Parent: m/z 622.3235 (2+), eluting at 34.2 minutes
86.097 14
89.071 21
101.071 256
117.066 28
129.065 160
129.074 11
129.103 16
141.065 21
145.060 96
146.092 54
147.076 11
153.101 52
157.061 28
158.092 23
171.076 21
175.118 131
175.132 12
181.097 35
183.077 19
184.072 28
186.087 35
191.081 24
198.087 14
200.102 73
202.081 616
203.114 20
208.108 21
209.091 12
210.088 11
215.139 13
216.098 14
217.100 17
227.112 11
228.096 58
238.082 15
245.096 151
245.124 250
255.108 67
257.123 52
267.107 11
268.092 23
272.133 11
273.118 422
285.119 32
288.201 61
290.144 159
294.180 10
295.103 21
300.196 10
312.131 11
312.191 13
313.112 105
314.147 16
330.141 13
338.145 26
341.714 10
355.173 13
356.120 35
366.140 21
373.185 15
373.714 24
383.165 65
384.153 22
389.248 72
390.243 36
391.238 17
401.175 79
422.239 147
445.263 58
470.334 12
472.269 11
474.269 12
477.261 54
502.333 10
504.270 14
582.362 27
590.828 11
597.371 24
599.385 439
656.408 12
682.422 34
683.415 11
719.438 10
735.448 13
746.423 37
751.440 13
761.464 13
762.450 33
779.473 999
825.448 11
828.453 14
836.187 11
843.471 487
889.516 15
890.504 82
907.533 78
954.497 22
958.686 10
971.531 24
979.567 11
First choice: SGGAQPM[Oxidation]PLTLR (0.99)
Error: -5.3 ppm; Backbone bonds with an ion: 10 of 11; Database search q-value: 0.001; Species: Nitrospira moscoviensis; Neutral mass: 1242.632 Da
Peaks accounted for: immonium L/I at 86.097, immonium Q at 101.071, a2 at 117.066, internal-GA at 129.065, b2 at 145.060, y1-NH3 at 158.092, y1 at 175.118, b3-H2O at 184.072, internal-GGA at 186.087, internal-AQ at 200.102, b3 at 202.081, internal-LT at 215.139, internal-PM[Oxidation]-CO at 217.100, internal-PM[Oxidation] at 245.096, a4 at 245.124, b4-H2O at 255.108, internal-GAQ at 257.123, b4 at 273.118, y2 at 288.201, internal-PLT-H2O at 294.180, internal-PLT at 312.191, y6-CH4SO²⁺ at 341.714, y6²⁺ at 373.714, b5-H2O at 383.165, b5-NH3 at 384.153, y3 at 389.248, y7-CH4SO²⁺ at 390.243, b5 at 401.175, y7²⁺ at 422.239, y8-H2O²⁺ at 477.261, y4 at 502.333, y5-NH3 at 582.362, y5 at 599.385, y6-CH4SO at 682.422, y6 at 746.423, y7-CH4SO at 779.473, y7 at 843.471, y8-CH4SO at 907.533, y8-NH3 at 954.497, y8 at 971.531

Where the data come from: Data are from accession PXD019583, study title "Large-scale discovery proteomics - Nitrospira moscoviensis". The sample was taken from Nitrospira moscoviensis. The protein sample was treated with trypsin for digestion. Data were collected on Q Exactive.